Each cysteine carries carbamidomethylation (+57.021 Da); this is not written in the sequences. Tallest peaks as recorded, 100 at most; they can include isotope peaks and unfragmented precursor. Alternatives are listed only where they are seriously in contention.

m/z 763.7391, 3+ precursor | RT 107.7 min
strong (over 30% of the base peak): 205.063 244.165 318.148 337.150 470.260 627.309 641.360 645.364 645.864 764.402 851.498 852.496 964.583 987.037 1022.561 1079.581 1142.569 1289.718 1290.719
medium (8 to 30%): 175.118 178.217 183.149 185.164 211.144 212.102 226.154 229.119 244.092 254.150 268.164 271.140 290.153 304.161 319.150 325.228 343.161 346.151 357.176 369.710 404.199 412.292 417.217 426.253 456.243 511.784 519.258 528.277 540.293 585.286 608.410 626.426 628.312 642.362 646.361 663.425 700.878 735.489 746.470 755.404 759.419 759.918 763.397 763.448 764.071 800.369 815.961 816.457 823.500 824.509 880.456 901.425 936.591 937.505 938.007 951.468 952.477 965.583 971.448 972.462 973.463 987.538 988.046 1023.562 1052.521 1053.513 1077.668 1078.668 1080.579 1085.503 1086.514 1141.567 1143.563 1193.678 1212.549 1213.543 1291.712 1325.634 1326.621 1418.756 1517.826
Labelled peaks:
244.165: y2+
470.260: y4+
304.161: y5++
951.468: y8+
1052.521: y9+
1212.549: y10+
1325.634: y11+
528.277: b4+
641.360: b5+
369.710: b6++
851.498: b7+
426.253: b7++
964.583: b8+
1077.668: b9+
226.154: y2-H2O+
823.500: a7+
936.591: a8+
642.362: b5+ iso1
824.509: a7+ iso1
852.496: b7+ iso1
952.477: y8+ iso1
965.583: b8+ iso1
1078.668: b9+ iso1
1213.543: y10+ iso1
Possible peptides: {"REELIPLILCTACLHPEPK": 0.99}
Explained intensity: 28%; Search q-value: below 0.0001; Species: Homo sapiens; Order not fixed by the main ion series: R1-L4, A12-L14, P16-E17, P18-K19
Looks chimeric with: M[Oxidation]GLVDQLVEPLGPGLKPPEER [z=3] - y1+ 175.118, b2+ 205.063, b3+ 318.148, b4+ 417.217, y5+ 627.309, y6+ 755.404, y9+ 1022.561, y10+ 1079.581, y12+ 1289.718, y13+ 1418.756, y14+ 1517.826

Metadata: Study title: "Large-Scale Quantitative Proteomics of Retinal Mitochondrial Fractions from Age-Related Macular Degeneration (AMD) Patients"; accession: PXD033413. Origin (species): Homo sapiens. Proteolysis: trypsin. Instrument = Orbitrap Fusion Lumos.